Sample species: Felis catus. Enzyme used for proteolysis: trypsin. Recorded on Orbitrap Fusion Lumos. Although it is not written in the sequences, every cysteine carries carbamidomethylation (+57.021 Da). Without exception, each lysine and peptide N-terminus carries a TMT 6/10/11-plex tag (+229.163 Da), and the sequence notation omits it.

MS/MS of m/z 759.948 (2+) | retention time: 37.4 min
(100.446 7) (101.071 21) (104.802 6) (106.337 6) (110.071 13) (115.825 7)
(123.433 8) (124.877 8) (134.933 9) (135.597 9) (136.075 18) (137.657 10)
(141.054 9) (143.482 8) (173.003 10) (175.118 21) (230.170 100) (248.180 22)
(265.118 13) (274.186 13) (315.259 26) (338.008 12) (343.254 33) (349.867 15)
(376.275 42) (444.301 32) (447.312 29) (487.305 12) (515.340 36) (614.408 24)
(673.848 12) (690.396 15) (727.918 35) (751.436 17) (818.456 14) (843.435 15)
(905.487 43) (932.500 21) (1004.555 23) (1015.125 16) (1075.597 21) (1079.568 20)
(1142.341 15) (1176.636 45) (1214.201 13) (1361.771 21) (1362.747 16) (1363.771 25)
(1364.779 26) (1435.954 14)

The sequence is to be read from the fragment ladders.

The 2+ precursor at m/z 759.948 corresponds to a neutral mass of 1517.881 Da.

y ladder (C-terminus first), start = water + proton (19.018):
y1 376.275: +357.257 = K(+229.16)
y2 447.312: +71.037 = A
y4 690.396: +243.084 = a gap that fits D + Q, or E + N, or G + W (order open)
y5 818.456: +128.060 = Q
y6 905.487: +87.031 = S
y7 1004.555: +99.068 = V
y8 1075.597: +71.042 = A
y9 1176.636: +101.039 = T
MH+ - last y ion: 342.25 = L/I with the terminal +229.16

From the N-terminus, the b series, with one proton (1.007) as its origin:
b1 343.254: +342.247 = L/I with the terminal +229.16
b2 444.301: +101.047 = T
b3 515.340: +71.039 = A
b4 614.408: +99.068 = V

These steps get as far as LTAVSQ[243.084]AK, leaving the gaps open. Each L may be isoleucine.

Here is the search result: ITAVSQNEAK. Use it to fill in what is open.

243.084 = NE (calculated 243.086)
Total: 1517.882 Da calculated, 1517.881 Da from the precursor.

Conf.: firm
Ion assignments: imm. Q 101.07 | cleaved tag 230.17 | a1 315.26 | b1 343.25 | y1 376.28 | b2 444.30 | y2 447.31 | b3 515.34 | b4 614.41 | y4 690.40 | p-NH3²⁺ 751.44 | y5 818.46 | y6 905.49 | y7 1004.56 | y8 1075.60 | y9 1176.64